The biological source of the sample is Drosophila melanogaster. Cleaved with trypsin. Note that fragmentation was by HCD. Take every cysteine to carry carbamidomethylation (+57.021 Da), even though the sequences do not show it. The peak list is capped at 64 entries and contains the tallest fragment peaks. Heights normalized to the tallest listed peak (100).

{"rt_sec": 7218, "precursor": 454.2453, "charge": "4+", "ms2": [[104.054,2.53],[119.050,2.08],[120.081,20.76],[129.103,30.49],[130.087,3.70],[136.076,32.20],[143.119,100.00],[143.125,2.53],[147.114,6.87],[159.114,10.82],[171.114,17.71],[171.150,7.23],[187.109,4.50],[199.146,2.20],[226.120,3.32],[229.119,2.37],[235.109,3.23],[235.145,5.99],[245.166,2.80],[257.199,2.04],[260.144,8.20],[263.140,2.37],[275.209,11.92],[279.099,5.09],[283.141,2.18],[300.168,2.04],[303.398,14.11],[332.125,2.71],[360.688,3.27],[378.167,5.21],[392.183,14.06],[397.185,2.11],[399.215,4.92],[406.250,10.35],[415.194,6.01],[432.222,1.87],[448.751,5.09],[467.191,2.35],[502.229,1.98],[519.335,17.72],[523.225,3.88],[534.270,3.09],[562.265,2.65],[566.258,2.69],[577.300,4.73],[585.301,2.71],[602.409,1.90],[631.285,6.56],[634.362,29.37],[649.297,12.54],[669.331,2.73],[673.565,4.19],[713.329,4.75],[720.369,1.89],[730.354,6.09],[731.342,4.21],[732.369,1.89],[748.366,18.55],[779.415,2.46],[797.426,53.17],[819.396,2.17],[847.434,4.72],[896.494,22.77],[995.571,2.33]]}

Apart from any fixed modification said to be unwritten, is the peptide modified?
No reportable modification.

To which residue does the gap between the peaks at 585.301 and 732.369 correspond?
They sit 147.068 apart, and that matches phenylalanine (F) (residue mass 147.068).

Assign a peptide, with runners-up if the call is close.
GLGNKDFSVVYDLMKK - 0.99

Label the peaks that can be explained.
143.12 [a2] | 797.43 [y6] | 136.08 [Imm-Y] | 129.10 [y1-H2O] | 634.36 [y5] | 896.49 [y7] | 120.08 [Imm-F] | 519.34 [y4] | 171.11 [b2] | 392.18 [internal YDL] | 275.21 [y2] | 159.11 [internal SV-CO] | 406.25 [y3] | 260.14 [internal MK] | 171.15 [internal VV-CO] | 147.11 [y1] | 415.19 [internal GNKD] | 235.15 [internal VY-CO] | 378.17 [internal VYD] | 279.10 [internal YD] | 448.75 [y7++] | 399.22 [y6++] | 187.11 [internal SV] | 523.23 [internal YDLM] | 130.09 [y1-NH3] | 235.11 [internal FS] | 585.30 [b6] | 104.05 [Imm-M] | 779.42 [y6-H2O] | 263.14 [internal VY] | 229.12 [internal DL] | 995.57 [y8] | 199.15 [internal VV] | 819.40 [b8] | 300.17 [internal GNK] | 257.20 [y2-H2O] | 732.37 [b7]

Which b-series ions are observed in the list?
b2, b6, b7 and b8.

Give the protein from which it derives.
3-hydroxyisobutyrate dehydrogenase, mitochondrial (Hibadh, Q9V8M5), residues 304 to 319 (shared; other genes: 1).

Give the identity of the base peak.
The peak at m/z 143.119 is a2: the first 2 residues (GL), charge 1+, minus CO.

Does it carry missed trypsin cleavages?
2, namely after K5 and K15.